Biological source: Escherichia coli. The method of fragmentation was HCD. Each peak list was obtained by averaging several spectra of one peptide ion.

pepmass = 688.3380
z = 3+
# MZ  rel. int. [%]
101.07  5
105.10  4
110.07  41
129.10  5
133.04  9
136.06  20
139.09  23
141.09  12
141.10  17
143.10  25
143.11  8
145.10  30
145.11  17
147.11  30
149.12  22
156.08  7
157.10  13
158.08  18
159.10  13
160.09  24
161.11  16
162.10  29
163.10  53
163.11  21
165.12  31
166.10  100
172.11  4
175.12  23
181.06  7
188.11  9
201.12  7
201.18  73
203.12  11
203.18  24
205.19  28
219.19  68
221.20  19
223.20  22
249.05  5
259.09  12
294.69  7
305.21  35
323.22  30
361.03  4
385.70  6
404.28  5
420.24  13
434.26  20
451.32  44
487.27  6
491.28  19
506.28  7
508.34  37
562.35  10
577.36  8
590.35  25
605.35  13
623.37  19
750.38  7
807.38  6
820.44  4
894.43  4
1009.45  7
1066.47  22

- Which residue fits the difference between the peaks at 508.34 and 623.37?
  With a residue mass of 115.03, asparagine (N) with deamidation matches the gap of 115.03.

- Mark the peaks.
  {"y1 +K(itraq8)": 451.32, "y2 +G": 508.34, "y3 +N(deam)": 623.37, "y4 2+ +M(ox)": 385.70, "b1 +(itraq8)-E": 434.26, "b2 +G": 491.28, "b3 +V": 590.35, "b4 +C(cam)": 750.38, "b6 +GS": 894.43, "b7 +D": 1009.45, "b8 +G": 1066.47, "y3-H2O": 605.35, "y5-CH4SO": 820.44, "a3": 562.35, "imm C(cam)": 133.04, "cleaved tag": 305.21}

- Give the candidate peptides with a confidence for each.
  {"(itraq8)-EGVC(cam)GSDGLNM(ox)N(deam)GK(itraq8)": "high"}

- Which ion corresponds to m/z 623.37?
  The peak at m/z 623.37 is y3: the last 3 residues (NGK), charge 1+.

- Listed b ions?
  b1, b2, b3, b4, b6, b7 and b8.